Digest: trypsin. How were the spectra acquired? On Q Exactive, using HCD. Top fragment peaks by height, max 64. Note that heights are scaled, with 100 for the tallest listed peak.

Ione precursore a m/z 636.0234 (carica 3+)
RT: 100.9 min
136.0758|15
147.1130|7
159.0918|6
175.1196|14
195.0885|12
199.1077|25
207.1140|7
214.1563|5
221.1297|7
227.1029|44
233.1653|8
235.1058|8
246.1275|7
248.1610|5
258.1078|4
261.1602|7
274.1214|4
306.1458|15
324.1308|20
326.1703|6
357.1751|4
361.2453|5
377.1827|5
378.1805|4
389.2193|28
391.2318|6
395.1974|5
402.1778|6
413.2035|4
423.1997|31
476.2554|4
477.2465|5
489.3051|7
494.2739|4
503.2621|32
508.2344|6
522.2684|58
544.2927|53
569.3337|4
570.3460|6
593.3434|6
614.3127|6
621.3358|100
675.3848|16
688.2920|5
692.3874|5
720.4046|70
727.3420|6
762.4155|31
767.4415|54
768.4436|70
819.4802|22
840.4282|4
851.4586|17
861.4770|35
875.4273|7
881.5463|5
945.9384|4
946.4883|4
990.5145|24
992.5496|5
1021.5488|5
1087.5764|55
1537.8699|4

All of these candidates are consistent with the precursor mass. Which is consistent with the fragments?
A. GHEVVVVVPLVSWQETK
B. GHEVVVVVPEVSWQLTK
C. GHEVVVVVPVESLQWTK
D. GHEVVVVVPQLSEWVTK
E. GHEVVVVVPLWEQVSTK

GHEVVVVVPEVSWQLTK, option B.

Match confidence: 99%
Annotation: 621.3358 (b6+), 720.4046 (b7+), 522.2684 (b5+), 1087.5764 (y9+), 544.2927 (y9++), 227.1029 (internal-PE), 861.4770 (y7+), 423.1997 (b4+), 762.4155 (y6+), 199.1077 (internal-PE-CO), 819.4802 (b8+), 324.1308 (b3+), 675.3848 (y5+), 195.0885 (b2+), 147.1130 (y1+), 489.3051 (y4+), 326.1703 (internal-VPE), 727.3420 (internal-PEVSWQ), 402.1778 (internal-SWQ), 593.3434 (a6+), 159.0918 (imm(W)), 361.2453 (y3+), 248.1610 (y2+), 494.2739 (a5+), 274.1214 (internal-SW), 413.2035 (internal-PEVS)